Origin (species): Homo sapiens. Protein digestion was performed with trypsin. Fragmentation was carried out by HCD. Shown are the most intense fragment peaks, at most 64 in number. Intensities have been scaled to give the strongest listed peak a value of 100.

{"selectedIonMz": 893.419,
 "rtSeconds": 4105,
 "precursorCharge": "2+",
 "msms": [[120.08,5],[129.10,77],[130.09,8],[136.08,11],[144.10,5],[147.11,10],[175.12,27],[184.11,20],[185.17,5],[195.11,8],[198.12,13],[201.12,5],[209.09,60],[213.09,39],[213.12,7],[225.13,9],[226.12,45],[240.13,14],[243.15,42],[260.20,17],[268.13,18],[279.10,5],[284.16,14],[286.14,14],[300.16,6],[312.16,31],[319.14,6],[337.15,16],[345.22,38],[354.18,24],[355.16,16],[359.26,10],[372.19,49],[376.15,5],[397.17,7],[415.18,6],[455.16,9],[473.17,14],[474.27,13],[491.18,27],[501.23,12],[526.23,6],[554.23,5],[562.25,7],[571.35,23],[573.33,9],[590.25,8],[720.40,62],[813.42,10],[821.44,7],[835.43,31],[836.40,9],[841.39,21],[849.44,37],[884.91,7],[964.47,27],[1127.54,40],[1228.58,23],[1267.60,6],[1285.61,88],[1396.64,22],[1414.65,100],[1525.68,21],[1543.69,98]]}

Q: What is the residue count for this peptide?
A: 15 residues long.

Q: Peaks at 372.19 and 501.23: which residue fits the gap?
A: The peaks are 129.04 apart, matching glutamine (Q) with deamidation with residue mass 129.04.

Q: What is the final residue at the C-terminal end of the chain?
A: The residue is arginine (R).

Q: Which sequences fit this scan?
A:
- NKEQ[Deamidated]GTYEDFVEGLR | 99%

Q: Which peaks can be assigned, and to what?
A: 120.08 = imm F, 136.08 = imm Y, 175.12 = y1, 225.13 = b2-18, 226.12 = b2-17, 243.15 = b2, 268.13 = int. VEG-18, 286.14 = int. VEG, 300.16 = int. EGL, 345.22 = y3, 354.18 = b3-18, 355.16 = b3-17, 372.19 = b3, 474.27 = y4, 501.23 = b4, 573.33 = y5, 720.40 = y6, 835.43 = y7, 836.40 = y14(2+), 884.91 = precursor-17(2+), 964.47 = y8, 1127.54 = y9, 1228.58 = y10, 1267.60 = y11-18, 1285.61 = y11, 1396.64 = y12-18, 1414.65 = y12, 1525.68 = y13-18, 1543.69 = y13

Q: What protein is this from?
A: Myosin light chain 4 (MYL4, P12829), residues 126 to 140.

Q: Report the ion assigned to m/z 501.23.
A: Identity of m/z 501.23: b4 - the first 4 residues (NKEQ), charge 1+.